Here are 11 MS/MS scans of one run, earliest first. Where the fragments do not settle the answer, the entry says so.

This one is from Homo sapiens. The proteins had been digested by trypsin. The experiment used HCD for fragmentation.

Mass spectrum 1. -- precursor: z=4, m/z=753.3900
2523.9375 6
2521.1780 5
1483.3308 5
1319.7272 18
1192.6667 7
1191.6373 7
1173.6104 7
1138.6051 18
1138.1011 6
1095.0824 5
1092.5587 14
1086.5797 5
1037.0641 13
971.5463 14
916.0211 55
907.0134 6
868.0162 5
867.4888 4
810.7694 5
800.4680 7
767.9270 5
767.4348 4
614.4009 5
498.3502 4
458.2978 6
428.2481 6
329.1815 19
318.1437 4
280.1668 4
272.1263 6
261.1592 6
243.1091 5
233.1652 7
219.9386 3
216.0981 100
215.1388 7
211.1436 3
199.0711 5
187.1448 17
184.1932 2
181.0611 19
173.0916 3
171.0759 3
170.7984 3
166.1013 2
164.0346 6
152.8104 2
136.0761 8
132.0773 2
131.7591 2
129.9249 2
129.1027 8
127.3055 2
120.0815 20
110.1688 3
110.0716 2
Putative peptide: SQIFSTASDN[+0.9840]QPTVTIKVYEGERPLTK (tentative); SQIFSTASDNQ[+0.9840]PTVTIKVYEGERPLTK (doubtful); SQIFSTASDNQPTVTIKVYEGERPLTK selected as M+1 (doubtful)
Protein: Endoplasmic reticulum chaperone BiP (HSPA5, P11021)
Location: 448-474
Neutral mass: 3009.531 Da
Ion assignments (first sequence): 216.10 b2; 916.02 y16^2+; 120.08 imm. F; 329.18 b3; 1138.61 y20^2+; 1319.73 y11; 187.14 internal-TI-CO; 1092.56 y9; 971.55 y17-NH3^2+; 129.10 y1-H2O; 136.08 imm. Y; 1173.61 y10-H2O; 215.14 internal-TI; 1191.64 y10; 800.47 y7; 233.17 internal-IF-CO; 907.01 y16-H2O^2+; 458.30 y4; 261.16 internal-IF; 1086.58 y19-NH3^2+; 1095.08 y19^2+; 199.07 b2-NH3; 614.40 y5; 767.43 y13^2+; 867.49 y15^2+; 211.14 internal-PL; 173.09 internal-TA

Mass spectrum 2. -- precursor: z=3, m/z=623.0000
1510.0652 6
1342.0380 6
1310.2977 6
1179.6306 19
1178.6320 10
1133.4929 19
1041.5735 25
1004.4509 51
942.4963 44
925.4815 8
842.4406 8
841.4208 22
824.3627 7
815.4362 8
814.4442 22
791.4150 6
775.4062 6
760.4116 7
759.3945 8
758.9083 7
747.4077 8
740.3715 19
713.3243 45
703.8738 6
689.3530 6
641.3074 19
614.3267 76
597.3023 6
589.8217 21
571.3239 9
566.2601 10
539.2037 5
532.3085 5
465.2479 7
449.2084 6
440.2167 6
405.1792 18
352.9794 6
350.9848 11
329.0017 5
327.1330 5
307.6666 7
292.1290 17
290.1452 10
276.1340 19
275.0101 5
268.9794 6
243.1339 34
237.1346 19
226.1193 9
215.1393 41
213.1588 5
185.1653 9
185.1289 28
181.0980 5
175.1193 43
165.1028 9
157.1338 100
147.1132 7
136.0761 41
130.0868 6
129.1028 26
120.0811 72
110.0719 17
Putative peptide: AIFQEVHVQSLPQVDR selected as M+1 (leaning); AIFQ[+0.9840]EVHVQSLPQVDR (doubtful)
The 1 Da shift has two readings: isotope or deamidation.
Protein: MMS19 nucleotide excision repair protein homolog (MMS19, Q96T76)
Location: 133-148
Neutral mass: 1865.978 Da (M+1 peak)
Ion assignments (first sequence): 157.13 a2; 614.33 y5; 120.08 imm. F; 942.50 y8; 175.12 y1; 185.13 b2; 1041.57 y9; 814.44 y7; 589.82 y10^2+; 1179.63 y10 13C; 237.13 internal-VH; 276.13 internal-FQ; 405.18 internal-FQE; 110.07 imm. H; 290.15 y2; 1178.63 y10; 226.12 internal-PQ; 925.48 y8-NH3; 759.39 y13-NH3^2+; 307.67 y5^2+; 465.25 internal-EVHV; 703.87 y12^2+; 597.30 y5-NH3; 440.22 internal-PQVD

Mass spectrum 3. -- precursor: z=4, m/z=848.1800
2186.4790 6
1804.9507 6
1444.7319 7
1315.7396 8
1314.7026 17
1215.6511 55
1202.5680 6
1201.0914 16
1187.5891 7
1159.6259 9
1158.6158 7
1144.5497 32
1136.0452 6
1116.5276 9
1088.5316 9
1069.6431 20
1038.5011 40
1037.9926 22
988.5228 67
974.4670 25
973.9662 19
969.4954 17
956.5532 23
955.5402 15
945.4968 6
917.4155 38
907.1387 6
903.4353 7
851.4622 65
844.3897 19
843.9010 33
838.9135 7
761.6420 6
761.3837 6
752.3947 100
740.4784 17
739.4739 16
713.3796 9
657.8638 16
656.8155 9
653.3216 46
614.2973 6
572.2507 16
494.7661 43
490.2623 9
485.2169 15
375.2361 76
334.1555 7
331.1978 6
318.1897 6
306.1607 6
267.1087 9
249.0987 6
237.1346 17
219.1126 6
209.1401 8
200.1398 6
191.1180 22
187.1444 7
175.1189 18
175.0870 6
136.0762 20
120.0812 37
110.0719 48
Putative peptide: AFEHSVHRYGQSTGEFLQVGGIHVVYDLSR selected as M+1 (fairly confident)
Molecular formula: C152H226N44O45
Protein: 5'-nucleotidase (NT5E, P21589)
Location: 434-463
Neutral mass: 3388.691 Da (M+1 peak)
Ion assignments: 752.39 y6; 375.24 y3; 988.52 y8; 851.46 y7; 1215.65 y11; 110.07 imm. H; 653.32 y5; 494.77 y8^2+; 1038.50 b18^2+ 13C; 917.42 b16^2+; 120.08 imm. F; 1144.55 b21^2+; 974.47 b17^2+ 13C; 1037.99 b18^2+; 191.12 a2; 136.08 imm. Y; 973.97 b17^2+; 175.12 y1; 237.13 internal-VH; 1314.70 y12; 1201.09 b22^2+; 657.86 y12^2+; 572.25 b5; 485.22 b4; 490.26 y4; 713.38 y13-NH3^2+; 267.11 internal-EH; 656.82 b11^2+; 1159.63 y10 13C; 209.14 internal-VH-CO; 1158.62 y10; 219.11 b2; 249.10 internal-EH-H2O; 1136.05 b21-NH3^2+

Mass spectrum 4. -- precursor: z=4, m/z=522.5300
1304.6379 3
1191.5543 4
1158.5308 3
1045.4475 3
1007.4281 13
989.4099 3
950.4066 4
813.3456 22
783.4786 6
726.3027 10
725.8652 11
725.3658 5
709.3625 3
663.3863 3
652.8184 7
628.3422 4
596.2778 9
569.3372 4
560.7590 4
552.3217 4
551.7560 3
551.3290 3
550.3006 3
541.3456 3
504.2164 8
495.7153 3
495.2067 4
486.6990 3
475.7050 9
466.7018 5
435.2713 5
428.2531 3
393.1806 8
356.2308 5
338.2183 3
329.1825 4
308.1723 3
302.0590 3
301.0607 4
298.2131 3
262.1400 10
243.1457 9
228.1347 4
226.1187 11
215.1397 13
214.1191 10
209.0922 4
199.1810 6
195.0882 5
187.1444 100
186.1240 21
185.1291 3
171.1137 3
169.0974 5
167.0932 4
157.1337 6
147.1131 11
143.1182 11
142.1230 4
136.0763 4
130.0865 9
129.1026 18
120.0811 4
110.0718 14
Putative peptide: TLNVNKIIALGHSGFEMDK (confident)
Molecular formula: C92H151N25O28S
Mass error: +1.3 ppm
Protein: 5'-nucleotidase (NT5E, P21589)
Location: 209-227
Neutral mass: 2086.091 Da
Ion assignments: 187.14 a2; 813.35 y7; 186.12 internal-NV-CO; 129.10 y1-H2O; 110.07 imm. H; 215.14 b2; 1007.43 y9; 143.12 internal-LG-CO; 147.11 y1; 262.14 y2; 214.12 internal-NV; 130.09 y1-NH3; 596.28 y11^2+; 475.71 y8^2+; 243.15 internal-NK; 393.18 y3; 504.22 y9^2+; 652.82 y12^2+; 157.13 internal-IA-CO; 783.48 b7; 356.23 internal-NKI; 195.09 internal-GH; 466.70 y8-H2O^2+; 120.08 imm. F; 167.09 internal-GH-CO; 495.21 y9-H2O^2+; 329.18 b3; 560.76 y10^2+; 950.41 y8; 1191.55 y11; 228.13 internal-LN; 709.36 y13^2+; 171.11 internal-LG; 185.13 internal-IA; 298.21 internal-IIA; 989.41 y9-H2O; 428.25 b4; 551.76 y10-H2O^2+; 308.17 internal-LGH; 1304.64 y12

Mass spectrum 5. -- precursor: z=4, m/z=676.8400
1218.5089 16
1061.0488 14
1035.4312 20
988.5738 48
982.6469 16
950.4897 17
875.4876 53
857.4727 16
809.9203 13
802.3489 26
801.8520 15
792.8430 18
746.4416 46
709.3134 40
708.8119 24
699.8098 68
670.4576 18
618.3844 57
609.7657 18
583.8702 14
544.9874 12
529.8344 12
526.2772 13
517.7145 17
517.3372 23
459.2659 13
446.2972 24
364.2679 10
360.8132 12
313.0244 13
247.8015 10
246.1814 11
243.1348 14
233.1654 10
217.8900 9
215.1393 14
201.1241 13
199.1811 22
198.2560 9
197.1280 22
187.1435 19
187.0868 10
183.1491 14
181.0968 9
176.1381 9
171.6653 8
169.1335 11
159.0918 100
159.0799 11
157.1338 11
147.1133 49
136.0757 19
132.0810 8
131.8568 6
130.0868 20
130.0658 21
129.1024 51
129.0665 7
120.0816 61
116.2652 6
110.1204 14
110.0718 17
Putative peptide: TQEHAHSENPSPTWILEQTASLVK selected as M+1 (fairly confident)
Molecular formula: C118H183N33O40
Protein: Protein YAE1 homolog (YAE1, Q9NRH1)
Location: 188-211
Neutral mass: 2703.331 Da (M+1 peak)
Ion assignments: 159.09 imm. W; 699.81 b13-H2O^2+; 618.38 y6; 875.49 y8; 129.10 y1-H2O; 147.11 y1; 988.57 y9; 746.44 y7; 709.31 b13^2+ 13C; 802.35 b14^2+ 13C; 446.30 y4; 708.81 b13^2+; 517.34 y5; 130.09 y1-NH3; 609.77 b11^2+; 792.84 b14-H2O^2+; 517.71 b9^2+; 110.07 imm. H; 1218.51 b11; 857.47 y8-H2O; 801.85 b14^2+; 243.13 internal-LE; 215.14 y4-NH3^2+; 201.12 internal-SL; 246.18 y2

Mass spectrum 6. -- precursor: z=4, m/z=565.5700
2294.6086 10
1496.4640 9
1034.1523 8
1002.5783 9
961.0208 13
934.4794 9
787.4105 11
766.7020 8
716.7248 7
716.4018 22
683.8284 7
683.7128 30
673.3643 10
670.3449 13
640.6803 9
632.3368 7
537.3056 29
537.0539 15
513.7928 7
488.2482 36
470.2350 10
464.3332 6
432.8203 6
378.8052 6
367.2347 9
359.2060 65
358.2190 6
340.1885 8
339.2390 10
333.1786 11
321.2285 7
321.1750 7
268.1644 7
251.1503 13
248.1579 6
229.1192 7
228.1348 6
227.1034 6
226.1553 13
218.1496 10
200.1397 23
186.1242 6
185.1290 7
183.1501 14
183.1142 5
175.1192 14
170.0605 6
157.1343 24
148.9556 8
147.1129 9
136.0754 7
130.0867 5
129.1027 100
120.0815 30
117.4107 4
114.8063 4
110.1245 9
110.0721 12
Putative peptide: IPKIQQ[+0.9840]LVKEFFNGKEPSR (tentative); IPKIQ[+0.9840]QLVKEFFNGKEPSR (doubtful); IPKIQQLVKEFFN[+0.9840]GKEPSR (doubtful)
The peaks do not settle the modification site.
Protein: Endoplasmic reticulum chaperone BiP (HSPA5, P11021)
Location: 368-386
Neutral mass: 2258.251 Da
Ion assignments (first sequence): 359.21 y3; 488.25 y4; 683.71 y17^3+; 120.08 imm. F; 175.12 y1; 183.15 a2; 961.02 y16^2+; 787.41 y7; 673.36 y6; 218.15 b4-NH3^2+; 470.24 y4-H2O; 339.24 b3; 934.48 y8; 321.23 b3-H2O

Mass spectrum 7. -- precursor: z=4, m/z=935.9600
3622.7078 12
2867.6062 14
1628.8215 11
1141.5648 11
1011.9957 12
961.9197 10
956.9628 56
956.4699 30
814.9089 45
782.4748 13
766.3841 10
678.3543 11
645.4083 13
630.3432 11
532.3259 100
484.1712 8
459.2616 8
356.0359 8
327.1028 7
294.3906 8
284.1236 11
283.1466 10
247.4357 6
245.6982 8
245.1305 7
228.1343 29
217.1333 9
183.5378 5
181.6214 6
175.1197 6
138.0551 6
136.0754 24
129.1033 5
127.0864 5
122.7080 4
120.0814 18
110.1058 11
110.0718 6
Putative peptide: LNLLQSHPQEVMYFQPGEPFGSVEDDHIPFLR selected as M+1 (tentative); LNLLQSHPQEVMYFQ[+0.9840]PGEPFGSVEDDHIPFLR (doubtful)
Neutral mass: 3739.811 Da (M+1 peak)
Ion assignments (first sequence): 532.33 y4; 814.91 y14^2+; 956.47 y17^2+; 228.13 b2; 136.08 imm. Y; 120.08 imm. F; 645.41 y5; 782.47 y6; 1012.00 y18-NH3^2+; 1628.82 y14; 1141.56 y9; 630.34 b11^2+; 284.12 internal-PGE; 766.38 y13^2+; 217.13 internal-PF-CO; 245.13 internal-PF; 175.12 y1; 110.07 imm. H

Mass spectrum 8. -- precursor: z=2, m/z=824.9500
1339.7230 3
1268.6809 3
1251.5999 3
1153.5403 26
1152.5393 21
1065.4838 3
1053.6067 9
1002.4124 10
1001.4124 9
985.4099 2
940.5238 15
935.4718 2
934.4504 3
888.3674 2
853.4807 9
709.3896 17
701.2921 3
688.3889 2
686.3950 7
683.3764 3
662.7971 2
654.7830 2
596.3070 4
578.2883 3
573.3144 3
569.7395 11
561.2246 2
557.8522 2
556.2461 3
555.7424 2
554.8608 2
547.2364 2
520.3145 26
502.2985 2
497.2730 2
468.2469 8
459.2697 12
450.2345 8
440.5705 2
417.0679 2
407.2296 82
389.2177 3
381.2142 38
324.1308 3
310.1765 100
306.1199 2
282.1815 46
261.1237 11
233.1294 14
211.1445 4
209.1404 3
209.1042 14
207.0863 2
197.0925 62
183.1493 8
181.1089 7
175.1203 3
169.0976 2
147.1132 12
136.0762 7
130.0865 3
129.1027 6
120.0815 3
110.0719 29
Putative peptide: [+42.0106]-GPLASQISGLYLPYK (confident)
Molecular formula: C78H121N17O22
Mass error: -1.1 ppm
Protein: 5'-nucleotidase (NT5E, P21589)
Location: 148-162
Neutral mass: 1647.885 Da
Ion assignments: 310.18 b3; 407.23 y3; 197.09 b2; 282.18 a3; 381.21 b4; 520.31 y4; 709.39 b7; 940.52 y8; 233.13 internal-PY-CO; 147.11 y1; 261.12 internal-PY; 1053.61 y9; 853.48 y7; 468.25 b5; 183.15 internal-PL-CO; 450.23 b5-H2O; 136.08 imm. Y; 129.10 y1-H2O; 211.14 internal-PL; 596.31 b6; 1339.72 b13; 130.09 y1-NH3; 683.38 y5; 1268.68 y11; 389.22 y3-H2O; 497.27 internal-PLASQ; 169.10 a2

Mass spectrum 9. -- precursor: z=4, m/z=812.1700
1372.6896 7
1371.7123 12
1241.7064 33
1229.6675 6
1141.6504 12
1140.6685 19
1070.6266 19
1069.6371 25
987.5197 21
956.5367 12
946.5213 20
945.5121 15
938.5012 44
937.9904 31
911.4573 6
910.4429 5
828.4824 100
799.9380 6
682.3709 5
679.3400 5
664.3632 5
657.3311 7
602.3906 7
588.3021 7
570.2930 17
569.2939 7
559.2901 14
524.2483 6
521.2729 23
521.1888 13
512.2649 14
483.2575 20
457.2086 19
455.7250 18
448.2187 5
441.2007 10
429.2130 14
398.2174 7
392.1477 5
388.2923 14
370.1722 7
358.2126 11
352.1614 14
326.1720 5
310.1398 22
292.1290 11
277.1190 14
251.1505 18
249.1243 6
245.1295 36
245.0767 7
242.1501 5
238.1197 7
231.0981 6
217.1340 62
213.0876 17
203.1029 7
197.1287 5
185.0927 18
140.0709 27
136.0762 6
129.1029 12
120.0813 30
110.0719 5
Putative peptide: ETPFLSNPGTN[+0.9840]LVFEDEITALQPEVDKLK (tentative); ETPFLSN[+0.9840]PGTNLVFEDEITALQPEVDKLK (doubtful); ETPFLSNPGTNLVFEDEITALQPEVDKLK selected as M+1 (doubtful)
Protein: 5'-nucleotidase (NT5E, P21589)
Location: 180-208
Neutral mass: 3244.651 Da
Ion assignments (first sequence): 828.48 y7; 217.13 internal-PF-CO; 245.13 internal-PF; 1241.71 y11; 937.99 y16^2+; 120.08 imm. F; 1069.64 y9; 310.14 b3-H2O; 987.52 y17^2+; 1140.67 y10; 457.21 b4-H2O; 213.09 b2-H2O; 570.29 b5-H2O; 388.29 y3; 277.12 internal-FE; 559.29 internal-PFLSN; 521.19 internal-FEDE; 129.10 y1-H2O; 956.54 y8; 358.21 internal-PFL; 441.20 internal-PEVD; 370.17 internal-NPGT; 602.39 y5; 569.29 internal-PEVDK; 203.10 a2; 245.08 internal-ED; 588.30 b5; 657.33 b6-H2O; 231.10 b2; 249.12 internal-FE-CO; 799.94 y14^2+; 326.17 internal-PEV; 242.15 internal-LQ; 392.15 internal-FED

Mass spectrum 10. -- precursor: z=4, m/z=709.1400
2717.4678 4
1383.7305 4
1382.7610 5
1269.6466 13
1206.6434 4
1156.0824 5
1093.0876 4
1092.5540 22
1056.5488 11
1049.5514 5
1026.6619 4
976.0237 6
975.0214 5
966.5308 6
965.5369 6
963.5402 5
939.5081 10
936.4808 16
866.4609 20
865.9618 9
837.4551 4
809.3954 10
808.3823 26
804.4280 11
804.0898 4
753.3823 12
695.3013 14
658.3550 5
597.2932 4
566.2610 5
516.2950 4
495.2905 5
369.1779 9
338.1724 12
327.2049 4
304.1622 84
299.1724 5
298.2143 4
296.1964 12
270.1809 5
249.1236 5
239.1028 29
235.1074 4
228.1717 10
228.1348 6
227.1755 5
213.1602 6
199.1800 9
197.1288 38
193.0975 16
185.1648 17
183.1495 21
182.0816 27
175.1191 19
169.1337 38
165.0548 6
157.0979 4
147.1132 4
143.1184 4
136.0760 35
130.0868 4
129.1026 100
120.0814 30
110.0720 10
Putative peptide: KVPVVQAYAFGKYLGYLKIEFDER (confident)
Molecular formula: C136H205N31O35
Mass error: +3.3 ppm
Protein: 5'-nucleotidase (NT5E, P21589)
Location: 274-297
Neutral mass: 2832.531 Da
Ion assignments: 304.16 y2; 136.08 imm. Y; 120.08 imm. F; 808.38 y6; 175.12 y1; 936.48 y7; 695.30 y5; 1269.65 y10; 296.20 internal-VPV; 1056.55 y17^2+; 804.43 y20^3+ 13C; 228.17 b2; 939.51 y15^2+; 865.96 y14^2+; 658.36 internal-PVVQAY; 495.29 internal-PVVQA; 299.17 internal-VQA; 566.26 y4; 975.02 y16^2+; 1156.08 y19^2+; 1049.55 y8; 327.20 internal-VVQ; 837.46 y13^2+; 804.09 y20^3+

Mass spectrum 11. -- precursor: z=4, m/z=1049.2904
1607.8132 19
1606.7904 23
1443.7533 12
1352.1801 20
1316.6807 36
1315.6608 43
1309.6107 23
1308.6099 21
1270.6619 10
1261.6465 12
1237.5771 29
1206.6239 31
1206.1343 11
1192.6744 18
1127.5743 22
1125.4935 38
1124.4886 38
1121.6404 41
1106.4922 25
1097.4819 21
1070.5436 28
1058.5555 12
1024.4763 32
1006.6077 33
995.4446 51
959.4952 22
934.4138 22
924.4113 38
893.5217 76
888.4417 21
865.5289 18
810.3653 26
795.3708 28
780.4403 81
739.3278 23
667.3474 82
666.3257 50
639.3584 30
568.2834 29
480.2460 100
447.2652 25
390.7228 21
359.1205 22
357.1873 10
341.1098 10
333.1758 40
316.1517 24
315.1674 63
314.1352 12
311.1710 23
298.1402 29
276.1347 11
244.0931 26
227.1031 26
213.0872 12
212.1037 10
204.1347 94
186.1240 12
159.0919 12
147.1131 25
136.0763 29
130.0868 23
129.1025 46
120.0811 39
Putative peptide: RAEPNVLLLDAGDQYQGTIWFTVYKGAEVAHFMNALR (fairly confident)
Molecular formula: C191H289N51O54S
Mass error: +4.0 ppm
Protein: 5'-nucleotidase (NT5E, P21589)
Location: 73-109
Neutral mass: 4193.132 Da
Ion assignments: 480.25 y8^2+; 667.35 b6; 780.44 b7; 893.52 b8; 1315.66 y12; 1121.64 b10; 120.08 imm. F; 1006.61 b9; 639.36 a6; 298.14 internal-AEP; 568.28 b5; 136.08 imm. Y; 1070.54 y18^2+; 227.10 internal-EP; 244.09 internal-DQ; 447.27 b8^2+; 1606.79 y14; 311.17 internal-PNV; 359.12 internal-DAGD; 959.50 y8; 390.72 b7^2+; 888.44 y7; 1192.67 b11; 865.53 a8; 159.09 imm. W; 186.12 internal-KG; 1261.65 y22-NH3^2+; 1058.56 y9; 1443.75 y13; 1206.13 y21^2+; 276.13 b5-NH3^2+; 357.19 b3; 212.10 internal-PN